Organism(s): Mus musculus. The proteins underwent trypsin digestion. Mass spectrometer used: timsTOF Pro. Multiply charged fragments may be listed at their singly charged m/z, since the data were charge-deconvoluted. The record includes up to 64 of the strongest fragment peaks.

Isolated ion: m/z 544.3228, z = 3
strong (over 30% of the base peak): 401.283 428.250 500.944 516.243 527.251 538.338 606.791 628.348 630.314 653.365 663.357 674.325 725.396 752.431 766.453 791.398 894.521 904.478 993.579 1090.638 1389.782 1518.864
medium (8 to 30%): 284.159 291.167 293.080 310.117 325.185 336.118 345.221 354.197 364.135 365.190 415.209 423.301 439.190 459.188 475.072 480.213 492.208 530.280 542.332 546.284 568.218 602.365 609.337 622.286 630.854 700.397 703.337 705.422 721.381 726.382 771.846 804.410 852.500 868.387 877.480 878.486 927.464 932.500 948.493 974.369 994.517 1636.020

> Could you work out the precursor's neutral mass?
Evaluating 3 × (m/z − 1.00728) gives 1629.947 Da.

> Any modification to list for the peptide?
Modified: yes (deamidation on N10).

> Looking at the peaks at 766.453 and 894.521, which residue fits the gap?
The difference is 128.068, which corresponds to glutamine (Q), residue mass 128.059.

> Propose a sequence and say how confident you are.
* LKGELPVQIN[+0.9840]HILR	0.99

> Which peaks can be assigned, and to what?
325.185 is internal-PVQ; 401.283 is y3; 428.250 is b4; 538.338 is y4; 602.365 is y10++; 653.365 is y5; 766.453 is y6; 877.480 is y7-NH3; 878.486 is y7-NH3 isotope; 894.521 is y7; 993.579 is y8; 1090.638 is y9; 1389.782 is y12

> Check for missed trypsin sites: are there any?
1 altogether: after K2.

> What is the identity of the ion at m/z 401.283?
At m/z 401.283 the ion is y3, which denotes the last 3 residues (ILR), charge 1+.